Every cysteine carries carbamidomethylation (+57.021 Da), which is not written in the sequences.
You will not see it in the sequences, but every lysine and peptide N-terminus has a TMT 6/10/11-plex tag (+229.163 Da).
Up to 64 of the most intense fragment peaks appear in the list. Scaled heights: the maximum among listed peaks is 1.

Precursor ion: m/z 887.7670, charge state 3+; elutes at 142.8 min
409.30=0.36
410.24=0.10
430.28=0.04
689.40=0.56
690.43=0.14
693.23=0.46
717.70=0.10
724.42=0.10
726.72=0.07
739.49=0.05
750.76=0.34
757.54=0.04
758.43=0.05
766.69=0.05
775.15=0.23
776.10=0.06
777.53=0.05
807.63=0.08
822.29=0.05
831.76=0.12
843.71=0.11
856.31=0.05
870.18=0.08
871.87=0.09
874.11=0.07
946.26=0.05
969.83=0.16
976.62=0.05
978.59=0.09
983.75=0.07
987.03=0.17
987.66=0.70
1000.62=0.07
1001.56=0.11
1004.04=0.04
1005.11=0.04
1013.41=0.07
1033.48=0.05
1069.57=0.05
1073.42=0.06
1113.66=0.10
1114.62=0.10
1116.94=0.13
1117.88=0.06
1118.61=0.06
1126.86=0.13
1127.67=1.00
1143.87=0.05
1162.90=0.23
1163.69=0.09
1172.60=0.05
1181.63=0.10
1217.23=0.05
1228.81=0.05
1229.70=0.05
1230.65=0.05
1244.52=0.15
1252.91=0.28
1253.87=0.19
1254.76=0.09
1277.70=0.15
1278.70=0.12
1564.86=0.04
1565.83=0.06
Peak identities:
  409.30 y3
  724.42 y6
  1000.62 y8
  1113.66 y9
  1228.81 y10
  693.23 y11^2+
  750.76 y12^2+
  987.03 y17^2+
  1116.94 y20^2+
  430.28 b2
  689.40 b5
  1033.48 b9
  1277.70 b11
  717.70 b12^2+
  775.15 b13^2+
  831.76 b14^2+
  969.83 b16^2+
  1069.57 b18^2+
  1126.86 b19^2+
  1162.90 b20^2+
  1244.52 b21^2+
  758.43 b6-H2O
  1004.04 b17-H2O^2+
  410.24 y3 isotope
  690.43 b5 isotope
  1278.70 b11 isotope
Proposed sequence: AESGDSLGSEDRDLLYSIDAYR - 0.99
Precursor mass error: +0.9 ppm | Intensity explained: 49% | Bond coverage: 13 of 21 | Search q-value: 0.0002 | Protein match: Anillin (ANLN, Q9NQW6) | Taxon: Homo sapiens

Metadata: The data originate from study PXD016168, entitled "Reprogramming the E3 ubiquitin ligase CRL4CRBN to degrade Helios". The biological source of the sample is Homo sapiens. Recorded for this sample: run type: fraction series; strain: Jurkat; material: cells; health: T-cell acute lymphoblastic leukemia cell line; time: 4 hours; tmt channels: vehicle (DMSO) x3, ALV1 1 µM, ALV2 1 µM; fraction: 20. The protein sample was treated with trypsin for digestion. Instrument used: Orbitrap Fusion Lumos. Fragmentation used: CID. Fragment tolerance: 0.5 m/z.